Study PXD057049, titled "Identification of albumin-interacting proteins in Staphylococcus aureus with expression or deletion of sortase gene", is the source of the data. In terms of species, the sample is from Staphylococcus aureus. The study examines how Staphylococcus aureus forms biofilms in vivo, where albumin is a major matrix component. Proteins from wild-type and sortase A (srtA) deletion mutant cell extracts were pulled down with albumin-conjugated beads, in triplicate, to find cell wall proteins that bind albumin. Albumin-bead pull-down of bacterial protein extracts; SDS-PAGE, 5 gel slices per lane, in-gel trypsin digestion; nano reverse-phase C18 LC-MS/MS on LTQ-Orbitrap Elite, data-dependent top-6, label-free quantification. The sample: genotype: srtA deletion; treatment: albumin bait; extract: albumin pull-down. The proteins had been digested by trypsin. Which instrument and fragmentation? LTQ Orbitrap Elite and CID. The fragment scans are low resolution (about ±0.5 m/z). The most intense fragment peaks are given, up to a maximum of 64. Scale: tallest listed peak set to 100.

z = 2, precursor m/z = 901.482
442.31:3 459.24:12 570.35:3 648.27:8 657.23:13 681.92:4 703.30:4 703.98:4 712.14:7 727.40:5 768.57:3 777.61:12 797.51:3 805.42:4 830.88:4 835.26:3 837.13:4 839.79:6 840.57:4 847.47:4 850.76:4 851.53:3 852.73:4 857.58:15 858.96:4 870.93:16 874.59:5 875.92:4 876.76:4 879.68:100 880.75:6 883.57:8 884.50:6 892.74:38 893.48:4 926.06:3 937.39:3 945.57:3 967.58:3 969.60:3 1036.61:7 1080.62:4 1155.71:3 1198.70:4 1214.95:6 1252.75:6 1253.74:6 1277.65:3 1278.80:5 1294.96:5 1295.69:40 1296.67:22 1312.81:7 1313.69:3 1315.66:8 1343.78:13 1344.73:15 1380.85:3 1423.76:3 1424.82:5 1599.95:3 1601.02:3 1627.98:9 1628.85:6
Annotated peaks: y4-NH3 (442.31) | y4 (459.24) | y11++ (657.23) | y13++ (777.61) | y7 (857.58) | parent-H2O++ (892.74) | b8 (945.57) | y8-NH3 (969.60) | y10-NH3 (1198.70) | y11-NH3 (1295.69) | y11-NH3 isotope (1296.67) | y11 (1312.81) | y11 isotope (1313.69) | b11 (1343.78) | y12-NH3 (1423.76) | a14 (1599.95) | b14 (1627.98) | b14 isotope (1628.85)
Peptide call: TFIQPTQELREQGVR
Estimated probability: 99%
Monoisotopic mass: 1800.9482 Da | Intensity explained: 39% | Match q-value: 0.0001 | Observed mass: 1800.949 Da | Order not shown by the fragments: T1-F2, I3-Q4, P5-E8, L9-E11, Q12-V14